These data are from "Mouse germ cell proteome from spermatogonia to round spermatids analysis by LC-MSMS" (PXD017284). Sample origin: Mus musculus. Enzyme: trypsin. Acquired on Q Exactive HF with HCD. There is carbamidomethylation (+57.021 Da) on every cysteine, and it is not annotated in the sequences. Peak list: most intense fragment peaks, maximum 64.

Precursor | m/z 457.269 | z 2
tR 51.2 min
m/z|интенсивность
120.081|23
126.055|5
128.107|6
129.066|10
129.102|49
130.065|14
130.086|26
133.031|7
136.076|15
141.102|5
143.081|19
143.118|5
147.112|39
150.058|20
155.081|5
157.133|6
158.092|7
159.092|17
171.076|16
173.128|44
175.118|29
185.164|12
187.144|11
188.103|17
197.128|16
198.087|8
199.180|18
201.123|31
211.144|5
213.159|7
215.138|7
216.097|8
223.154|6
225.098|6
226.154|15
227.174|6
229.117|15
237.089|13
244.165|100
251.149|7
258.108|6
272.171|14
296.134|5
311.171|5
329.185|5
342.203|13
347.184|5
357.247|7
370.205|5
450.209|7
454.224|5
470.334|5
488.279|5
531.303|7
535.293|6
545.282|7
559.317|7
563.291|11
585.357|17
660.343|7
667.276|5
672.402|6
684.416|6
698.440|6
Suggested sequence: NTIDLLPK (very high, 99%)
Elemental formula: C41H72N10O13
Calculated mass: 912.5280 Da
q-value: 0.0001
Species: Mus musculus
Order not shown by the fragments: N1-T2
Interpreted peaks: 129.102 (y1-H2O+), 130.086 (y1-NH3+), 147.112 (y1+), 188.103 (a2+), 198.087 (b2-H2O+), 216.097 (b2+), 226.154 (y2-H2O+), 244.165 (y2+), 311.171 (b3-H2O+), 329.185 (b3+), 342.203 (internal IDL), 357.247 (y3+), 470.334 (y4+), 585.357 (y5+), 698.440 (y6+)